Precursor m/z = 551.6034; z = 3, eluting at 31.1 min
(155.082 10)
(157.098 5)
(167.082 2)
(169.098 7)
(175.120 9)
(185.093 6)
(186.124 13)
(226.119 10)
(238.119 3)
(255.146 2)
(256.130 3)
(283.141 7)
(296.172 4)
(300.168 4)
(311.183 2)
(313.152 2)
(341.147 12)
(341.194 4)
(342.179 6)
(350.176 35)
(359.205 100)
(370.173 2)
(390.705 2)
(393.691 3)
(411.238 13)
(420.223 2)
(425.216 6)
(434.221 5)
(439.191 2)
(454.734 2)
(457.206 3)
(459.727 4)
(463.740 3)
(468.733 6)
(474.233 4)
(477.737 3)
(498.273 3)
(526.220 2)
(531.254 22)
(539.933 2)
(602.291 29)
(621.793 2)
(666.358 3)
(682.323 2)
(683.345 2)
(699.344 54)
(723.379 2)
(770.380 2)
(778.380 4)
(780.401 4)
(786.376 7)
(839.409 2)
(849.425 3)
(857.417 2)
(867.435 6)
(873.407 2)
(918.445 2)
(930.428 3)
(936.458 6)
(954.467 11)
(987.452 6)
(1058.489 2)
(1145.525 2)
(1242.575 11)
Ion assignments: 175.120: y1+ +R, 359.205: y3+ +PS, 474.233: y4+ +D, 531.254: y5+ +G, 602.291: y6+ +A, 699.344: y7+ +P, 350.176: y7++, 786.376: y8+ +S, 393.691: y8++, 873.407: y9+ +S, 930.428: y10+ +G, 987.452: y11+ +G, 1058.489: y12+ +A, 1145.525: y13+ +S, 1242.575: y14+ +P, 621.793: y14++, 778.380: y18++, 155.082: b2+ +PG, 226.119: b3+ +A, 283.141: b4+ +G, 411.238: b5+ +K, 666.358: b8+ +PSA, 723.379: b9+ +G, 780.401: b10+ +G, 390.705: b10++, 867.435: b11+ +S, 434.221: b11++, 954.467: b12+ +S, 477.737: b12++, 341.194: y3-H2O+, 342.179: y3-NH3+, 457.206: y4-NH3+, 682.323: y7-NH3+, 849.425: b11-H2O+, 425.216: b11-H2O++, 936.458: b12-H2O+, 468.733: b12-H2O++, 255.146: a4+, 157.098: int(PS-CO), 167.082: int(PS-H2O), 169.098: int(PA), 185.093: int(PS), 186.124: int(GK), 238.119: int(PSA-H2O), 256.130: int(PSA), 313.152: int(PSAG), 341.147: int(PAGD), 370.173: int(PSAGG)
Best candidate: PGAGKPSAGGSSPAGDPSR
Assignment confidence: 0.90
Molecular formula: C67H109N23O26
Precursor error: -1.8 ppm
Observed mass: 1651.788 Da

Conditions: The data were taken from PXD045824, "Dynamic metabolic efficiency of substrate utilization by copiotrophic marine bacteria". Species in the dataset: Alteromonas macleodii and Ruegeria pomeroyi DSS-3. Sample conditions: strain: DSS-3; material: cells; medium: acetate. The proteins underwent trypsin digestion. Acquired on Orbitrap Fusion.